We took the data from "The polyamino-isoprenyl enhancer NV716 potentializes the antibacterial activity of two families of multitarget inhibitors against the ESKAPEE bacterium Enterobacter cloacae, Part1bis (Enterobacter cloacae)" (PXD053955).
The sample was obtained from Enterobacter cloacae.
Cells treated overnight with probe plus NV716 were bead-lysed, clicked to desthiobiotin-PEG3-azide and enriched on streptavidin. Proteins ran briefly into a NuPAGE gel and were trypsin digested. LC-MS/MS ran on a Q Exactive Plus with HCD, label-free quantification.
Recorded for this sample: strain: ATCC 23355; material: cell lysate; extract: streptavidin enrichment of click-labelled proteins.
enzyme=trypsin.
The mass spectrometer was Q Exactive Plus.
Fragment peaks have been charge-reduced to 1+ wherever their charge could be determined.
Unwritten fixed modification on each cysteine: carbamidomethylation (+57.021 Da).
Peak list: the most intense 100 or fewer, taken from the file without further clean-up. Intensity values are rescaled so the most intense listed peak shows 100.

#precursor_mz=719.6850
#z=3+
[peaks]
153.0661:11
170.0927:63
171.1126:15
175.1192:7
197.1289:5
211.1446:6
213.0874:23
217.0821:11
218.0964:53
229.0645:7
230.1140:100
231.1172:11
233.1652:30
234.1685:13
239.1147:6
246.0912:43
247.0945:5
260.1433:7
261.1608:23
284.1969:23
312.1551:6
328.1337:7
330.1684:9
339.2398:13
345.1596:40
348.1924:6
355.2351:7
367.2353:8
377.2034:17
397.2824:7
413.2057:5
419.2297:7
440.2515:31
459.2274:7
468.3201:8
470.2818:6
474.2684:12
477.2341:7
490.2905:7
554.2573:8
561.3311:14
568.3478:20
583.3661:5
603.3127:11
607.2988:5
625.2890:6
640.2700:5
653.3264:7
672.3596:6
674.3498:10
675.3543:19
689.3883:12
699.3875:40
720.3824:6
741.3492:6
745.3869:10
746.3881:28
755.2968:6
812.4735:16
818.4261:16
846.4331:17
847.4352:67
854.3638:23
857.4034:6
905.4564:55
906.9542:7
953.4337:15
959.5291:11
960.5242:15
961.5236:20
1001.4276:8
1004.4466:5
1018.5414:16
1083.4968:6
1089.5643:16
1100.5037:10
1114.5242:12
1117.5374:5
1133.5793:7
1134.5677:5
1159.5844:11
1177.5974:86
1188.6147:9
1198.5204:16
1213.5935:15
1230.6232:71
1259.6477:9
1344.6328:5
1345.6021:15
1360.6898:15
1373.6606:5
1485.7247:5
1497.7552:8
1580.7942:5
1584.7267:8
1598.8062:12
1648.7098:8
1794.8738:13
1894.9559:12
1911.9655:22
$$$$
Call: NMVVDTHTANDFIMKPLPN
Confidence in the match: near certain, 99%
Other possibilities: -
Error: -2.9 ppm
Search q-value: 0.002
Measured neutral mass: 2156.033 Da
Cleavage: one end was not made by the enzyme
Stretches of unproven order: N1-M2, V4-D5, P16-L17, P18-N19
Fragment annotation: y2-17 213.0874; a2 218.0964; b2-17 229.0645; y2 230.1140; y2 13C 231.1172; b2 246.0912; b2 13C 247.0945; b3-17 328.1337; internal-KPL 339.2398; b3 345.1596; y4 440.2515; internal-IMKP 470.2818; y5 568.3478; y6 699.3875; y7 812.4735; y16^2 906.9542; b10 1083.4968; y10 1188.6147; b11 1198.5204; y11 1259.6477; y12 1360.6898; y13 1497.7552; y14-18 1580.7942; y14 1598.8062; y16-18 1794.8738; y17-17 1894.9559; y17 1911.9655